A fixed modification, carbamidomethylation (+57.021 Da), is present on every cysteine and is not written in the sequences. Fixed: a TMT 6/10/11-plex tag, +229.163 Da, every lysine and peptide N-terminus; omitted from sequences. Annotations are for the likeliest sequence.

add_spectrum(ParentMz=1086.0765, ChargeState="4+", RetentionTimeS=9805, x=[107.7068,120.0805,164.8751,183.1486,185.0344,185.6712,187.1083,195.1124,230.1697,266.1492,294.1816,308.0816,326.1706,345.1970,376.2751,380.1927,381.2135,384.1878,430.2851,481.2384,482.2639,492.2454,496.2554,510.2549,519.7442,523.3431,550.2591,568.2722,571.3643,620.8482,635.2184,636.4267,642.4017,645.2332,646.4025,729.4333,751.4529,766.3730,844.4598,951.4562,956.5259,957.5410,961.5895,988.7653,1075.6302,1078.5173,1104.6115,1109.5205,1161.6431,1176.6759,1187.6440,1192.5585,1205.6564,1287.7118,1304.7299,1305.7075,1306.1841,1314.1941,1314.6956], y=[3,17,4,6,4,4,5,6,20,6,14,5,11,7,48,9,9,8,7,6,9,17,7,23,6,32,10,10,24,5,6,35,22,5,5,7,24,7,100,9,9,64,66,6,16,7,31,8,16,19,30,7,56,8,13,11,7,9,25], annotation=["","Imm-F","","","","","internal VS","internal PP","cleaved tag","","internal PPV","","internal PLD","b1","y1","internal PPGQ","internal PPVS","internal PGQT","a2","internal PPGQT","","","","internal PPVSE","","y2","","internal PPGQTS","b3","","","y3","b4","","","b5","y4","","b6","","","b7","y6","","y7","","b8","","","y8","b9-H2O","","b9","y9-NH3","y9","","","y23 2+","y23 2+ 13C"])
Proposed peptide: DLLASDIFTPPVSEPPGQTSPTGQSATLQTNPLDLFK
Estimated probability: 0.90
Elemental formula: C189[13C]8H312N44[15N]2O63 | Monoisotopic mass: 4340.2833 Da | Share of listed intensity explained: 80% | Backbone bonds with an ion: 17 of 36 | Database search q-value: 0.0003 | Protein: PID domain-containing protein (DAB2, A0ABI8A4X8) | Location: 452-488 | Protein's organism: Felis catus | Measured neutral mass: 4340.277 Da

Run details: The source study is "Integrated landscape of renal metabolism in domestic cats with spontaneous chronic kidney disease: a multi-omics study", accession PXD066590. Taxonomy: Felis catus. Sample conditions: material: kidney cortex. The protease used was trypsin. The peptides were measured on Orbitrap Fusion Lumos.